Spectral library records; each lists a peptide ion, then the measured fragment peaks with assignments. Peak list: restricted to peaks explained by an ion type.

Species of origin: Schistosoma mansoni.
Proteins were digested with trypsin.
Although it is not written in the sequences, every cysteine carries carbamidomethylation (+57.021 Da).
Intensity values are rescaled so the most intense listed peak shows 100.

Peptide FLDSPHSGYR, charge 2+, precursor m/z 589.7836
{86.097, 100%} (immonium L/I)
{110.071, 83%} (immonium H)
{120.081, 75%} (immonium F)
{136.076, 21%} (immonium Y)
{175.119, 50%} (y1)
{185.091, 9%} (int(SP))
{201.123, 18%} (int(LD-CO))
{229.117, 13%} (int(LD))
{233.164, 33%} (a2)
{261.158, 10%} (b2)
{482.235, 16%} (y4)
{619.293, 21%} (y5)
{716.346, 37%} (y6)
{803.377, 24%} (y7)
{918.404, 29%} (y8)
ID confidence: very strong, 99%